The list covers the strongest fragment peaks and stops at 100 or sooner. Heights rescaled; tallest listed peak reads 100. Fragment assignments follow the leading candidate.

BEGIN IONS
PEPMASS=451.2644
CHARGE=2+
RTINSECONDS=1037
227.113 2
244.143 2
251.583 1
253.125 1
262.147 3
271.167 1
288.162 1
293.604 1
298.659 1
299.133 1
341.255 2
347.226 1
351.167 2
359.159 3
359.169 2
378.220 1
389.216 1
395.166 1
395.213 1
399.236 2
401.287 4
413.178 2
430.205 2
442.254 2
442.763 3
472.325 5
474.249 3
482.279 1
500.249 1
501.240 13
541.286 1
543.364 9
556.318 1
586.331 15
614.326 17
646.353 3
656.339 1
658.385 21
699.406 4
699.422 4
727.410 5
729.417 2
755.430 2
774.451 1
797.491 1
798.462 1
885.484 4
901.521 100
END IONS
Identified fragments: 227.11 = b2-NH3, 244.14 = b2, 298.66 = b6-H2O++, 359.17 = b3, 399.24 = y7-NH3++, 401.29 = y3, 413.18 = b4-NH3, 430.21 = b4, 442.25 = precursor-H2O++, 472.33 = y4, 501.24 = b5, 543.36 = y5, 586.33 = a6, 614.33 = b6, 658.39 = y6, 727.41 = b7, 901.52 = precursor
Proposed sequence: SRDAAILR, 99%
Modifications: none | Elemental formula: C37H68N14O12 | Precursor mass error: +0.1 ppm | Intensity explained: 78% | Bond coverage: 6 of 7 | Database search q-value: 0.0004 | Organism: Caulobacter vibrioides

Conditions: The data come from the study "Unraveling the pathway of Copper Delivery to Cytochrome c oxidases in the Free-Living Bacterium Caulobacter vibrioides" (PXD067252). The analysed material came from Caulobacter vibrioides NA1000. Recorded for this sample: strain: NA1000; material: whole cells. The proteins underwent trypsin digestion. The instrument in this experiment was timsTOF Pro.